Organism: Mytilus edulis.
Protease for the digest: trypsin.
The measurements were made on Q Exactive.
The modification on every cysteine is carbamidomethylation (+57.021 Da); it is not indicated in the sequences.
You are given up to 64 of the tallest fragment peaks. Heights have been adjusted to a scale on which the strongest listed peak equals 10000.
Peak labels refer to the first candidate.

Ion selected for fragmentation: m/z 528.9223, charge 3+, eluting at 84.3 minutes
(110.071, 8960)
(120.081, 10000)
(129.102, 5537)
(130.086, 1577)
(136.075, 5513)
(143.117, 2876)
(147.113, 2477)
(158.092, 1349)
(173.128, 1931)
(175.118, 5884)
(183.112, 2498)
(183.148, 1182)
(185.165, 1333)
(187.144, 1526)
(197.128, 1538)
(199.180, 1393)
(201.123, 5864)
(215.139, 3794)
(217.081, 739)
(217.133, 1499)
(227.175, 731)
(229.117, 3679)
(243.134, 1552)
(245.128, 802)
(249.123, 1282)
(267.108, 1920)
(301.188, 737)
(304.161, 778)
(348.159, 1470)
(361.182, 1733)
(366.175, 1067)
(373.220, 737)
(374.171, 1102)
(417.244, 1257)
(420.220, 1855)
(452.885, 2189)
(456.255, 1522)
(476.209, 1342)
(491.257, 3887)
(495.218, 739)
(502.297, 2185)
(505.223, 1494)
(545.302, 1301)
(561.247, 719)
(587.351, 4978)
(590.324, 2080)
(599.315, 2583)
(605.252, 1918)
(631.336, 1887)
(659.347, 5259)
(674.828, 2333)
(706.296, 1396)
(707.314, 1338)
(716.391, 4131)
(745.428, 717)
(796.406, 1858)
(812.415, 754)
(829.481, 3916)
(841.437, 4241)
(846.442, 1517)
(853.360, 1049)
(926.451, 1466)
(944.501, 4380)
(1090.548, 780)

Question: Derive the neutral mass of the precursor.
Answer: By the relation M = (m/z − 1.00728) × 3, M is 1583.745 Da.

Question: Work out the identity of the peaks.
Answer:
- 120.081: F immonium
- 110.071: H immonium
- 175.118: y1
- 201.123: a2
- 659.347: y5
- 229.117: b2
- 452.885: y10(3+)
- 796.406: y6
- 926.451: y7-NH3
- 158.092: y1-NH3
- 545.302: y4
- 417.244: y3
- 366.175: b3
- 1090.548: y8
- 304.161: y2
- 495.218: b4
- 561.247: int HEFF

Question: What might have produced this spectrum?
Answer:
1) DLHEFFHNQLER (99%)
Likely interfering peptide: ITPSYVAFTEDGER/3 at m/z 528.92, with b2 215.139, y3 361.182, y4 476.209, y5 605.252, y6 706.296